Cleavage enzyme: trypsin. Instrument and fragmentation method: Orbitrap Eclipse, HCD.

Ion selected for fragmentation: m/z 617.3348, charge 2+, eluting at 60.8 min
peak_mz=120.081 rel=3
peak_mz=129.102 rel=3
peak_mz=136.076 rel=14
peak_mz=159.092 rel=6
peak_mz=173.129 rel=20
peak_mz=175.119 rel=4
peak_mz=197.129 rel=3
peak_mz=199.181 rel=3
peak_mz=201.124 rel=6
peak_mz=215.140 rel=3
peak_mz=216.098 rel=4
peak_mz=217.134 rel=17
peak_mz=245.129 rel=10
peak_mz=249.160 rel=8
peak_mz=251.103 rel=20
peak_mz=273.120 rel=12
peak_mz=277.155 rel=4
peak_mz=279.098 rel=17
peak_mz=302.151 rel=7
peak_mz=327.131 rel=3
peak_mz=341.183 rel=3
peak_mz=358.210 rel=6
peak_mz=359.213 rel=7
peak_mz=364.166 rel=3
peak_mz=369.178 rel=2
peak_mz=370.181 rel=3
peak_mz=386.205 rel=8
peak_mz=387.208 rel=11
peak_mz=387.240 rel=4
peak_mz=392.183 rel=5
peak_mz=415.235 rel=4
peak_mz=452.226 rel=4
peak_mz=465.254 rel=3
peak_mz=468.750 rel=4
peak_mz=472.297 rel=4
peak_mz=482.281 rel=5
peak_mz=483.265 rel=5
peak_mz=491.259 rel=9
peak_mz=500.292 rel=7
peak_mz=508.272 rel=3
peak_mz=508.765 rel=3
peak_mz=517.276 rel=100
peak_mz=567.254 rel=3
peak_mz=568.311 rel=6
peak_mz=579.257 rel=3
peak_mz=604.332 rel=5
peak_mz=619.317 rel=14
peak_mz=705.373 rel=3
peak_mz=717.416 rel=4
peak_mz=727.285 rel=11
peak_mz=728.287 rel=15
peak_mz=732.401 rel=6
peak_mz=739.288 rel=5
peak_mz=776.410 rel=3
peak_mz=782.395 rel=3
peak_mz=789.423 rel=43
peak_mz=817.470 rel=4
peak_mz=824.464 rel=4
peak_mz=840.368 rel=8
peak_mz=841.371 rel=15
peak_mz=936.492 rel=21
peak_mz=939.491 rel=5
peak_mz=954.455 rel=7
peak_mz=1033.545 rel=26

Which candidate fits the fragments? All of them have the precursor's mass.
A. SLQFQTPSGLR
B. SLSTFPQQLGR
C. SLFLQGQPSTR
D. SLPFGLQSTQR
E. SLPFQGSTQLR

The answer is D, SLPFGLQSTQR. Match counts for b and y ions: 4 for A, 4 for B, 4 for C, 10 for D and 8 for E.

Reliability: confident
Peaks accounted for: 517.276 y9^2, 789.423 y7, 1033.545 y9, 936.492 y8, 173.129 a2, 217.134 int(PF-CO), 619.317 y5, 245.129 int(PF), 491.259 y4, 386.205 int(GLQS), 302.151 int(PFG), 201.124 b2, 732.401 y6, 175.119 y1, 468.750 y8^2, 216.098 int(QS), 415.235 int(LPFG), 508.765 y9-NH3^2, 120.081 immonium F, 508.272 y9-H2O^2